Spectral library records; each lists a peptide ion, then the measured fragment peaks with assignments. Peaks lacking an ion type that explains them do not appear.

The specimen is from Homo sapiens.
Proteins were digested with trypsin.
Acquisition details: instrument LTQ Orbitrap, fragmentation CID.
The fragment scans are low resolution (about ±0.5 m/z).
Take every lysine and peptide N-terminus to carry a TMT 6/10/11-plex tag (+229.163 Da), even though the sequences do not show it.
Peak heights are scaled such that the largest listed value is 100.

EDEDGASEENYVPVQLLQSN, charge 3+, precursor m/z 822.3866
348.2 5 y3
461.2 4 y4
653.4 7 b10++
702.3 8 y6
703.2 4 y6 isotope
726.0 11 b11-H2O++
734.7 100 b11++
784.3 59 b12++
846.3 14 b6
847.2 7 b6 isotope
880.4 16 y8-H2O
881.3 11 y8-H2O isotope
898.5 81 y8
899.7 60 y8 isotope
933.3 4 b7
979.5 4 y9-H2O
997.5 25 y9
998.5 17 y9 isotope
1002.9 18 b16++
1060.0 35 b17++
1062.4 8 b8
1063.4 4 b8 isotope
1167.3 20 b19++
1191.5 5 b9
1305.5 5 b10
1468.5 6 b11
1469.6 6 b11 isotope
1567.5 21 b12
1568.6 21 b12 isotope
ID confidence: 99%

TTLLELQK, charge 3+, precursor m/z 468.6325
252.6 7 y2++
309.3 20 y3++
329.8 3 b4++
373.7 3 y4++
376.2 43 y1
377.1 6 y1 isotope
394.3 14 b5++
450.8 100 b6++
462.8 9 prec-H2O+++
504.3 49 y2
505.3 13 y2 isotope
515.0 18 b7++
545.2 3 b3
617.3 5 y3
618.4 2 y3 isotope
658.3 9 b4
659.5 3 b4 isotope
787.4 43 b5
788.5 16 b5 isotope
900.5 5 b6
901.4 2 b6 isotope
ID confidence: 98%

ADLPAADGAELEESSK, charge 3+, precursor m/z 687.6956
376.2 100 y1
377.2 14 y1 isotope
461.2 3 y6++
463.2 77 y2
464.1 12 y2 isotope
470.9 17 b8++
506.3 40 b9++
529.2 17 b3
532.3 5 y3-H2O
550.2 50 y3
551.3 7 y3 isotope
570.9 66 b10++
627.5 66 b11++
679.3 25 y4
692.3 18 b12++
697.3 12 b5
698.3 4 b5 isotope
747.4 6 b13-H2O++
756.6 99 b13++
757.9 3 y13-H2O++
768.4 14 b6
799.7 65 b14++
808.3 23 y5
809.3 6 y5 isotope
834.3 77 b15-H2O++
843.3 24 b15++
883.4 8 b7
884.5 5 b7 isotope
921.5 6 y6
1011.5 18 b9
1012.5 7 b9 isotope
1140.5 29 b10
1141.6 10 b10 isotope
1253.6 14 b11
1254.7 6 b11 isotope
ID confidence: 99%

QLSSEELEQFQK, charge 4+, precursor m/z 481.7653
326.3 40 y3++
376.2 56 y1
377.2 11 y1 isotope
471.2 23 b2
504.3 63 y2
509.0 56 b7++
511.5 100 y6++
558.3 40 b3
559.4 6 b3 isotope
576.1 96 y7++
637.5 43 b9++
645.4 14 b4
646.3 7 b4 isotope
651.4 12 y3
684.1 94 y9++
774.5 12 b5
903.4 13 b6
904.4 6 b6 isotope
ID confidence: 99%